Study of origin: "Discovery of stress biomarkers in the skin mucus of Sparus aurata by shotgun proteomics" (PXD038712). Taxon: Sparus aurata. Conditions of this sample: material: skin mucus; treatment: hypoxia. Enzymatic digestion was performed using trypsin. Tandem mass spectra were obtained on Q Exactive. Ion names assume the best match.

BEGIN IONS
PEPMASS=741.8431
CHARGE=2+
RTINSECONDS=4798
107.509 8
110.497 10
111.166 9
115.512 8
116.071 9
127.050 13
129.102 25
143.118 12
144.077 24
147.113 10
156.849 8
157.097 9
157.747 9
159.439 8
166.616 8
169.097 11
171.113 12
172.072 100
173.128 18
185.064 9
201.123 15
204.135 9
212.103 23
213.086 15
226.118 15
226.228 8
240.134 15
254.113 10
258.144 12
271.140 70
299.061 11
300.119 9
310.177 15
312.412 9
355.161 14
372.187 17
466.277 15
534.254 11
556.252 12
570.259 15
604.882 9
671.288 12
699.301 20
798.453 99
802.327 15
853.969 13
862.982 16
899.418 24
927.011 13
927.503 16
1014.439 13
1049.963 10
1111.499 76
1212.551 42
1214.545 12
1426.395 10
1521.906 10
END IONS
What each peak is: 129.102 is y1-H2O+; 144.077 is a2+; 147.113 is y1+; 157.097 is int. GV; 172.072 is b2+; 173.128 is int. VT-CO; 201.123 is int. VT; 213.086 is int. PD; 240.134 is int. GVT-H2O; 254.113 is b3-NH3+; 258.144 is int. GVT; 271.140 is b3+; 300.119 is int. PDS; 310.177 is y2+; 355.161 is b4-NH3+; 372.187 is b4+; 556.252 is y9++; 570.259 is y4+; 671.288 is int. PDSIEE; 699.301 is y5+; 899.418 is y7+; 1014.439 is y8+; 1111.499 is y9+; 1212.551 is y10+
Potential peptides: {"NGVTPDSIEEMYK": "tentative, 60%", "NGVTPDTVEEMYK": "doubtful, 35%"}
Precursor neutral mass: 1481.672 Da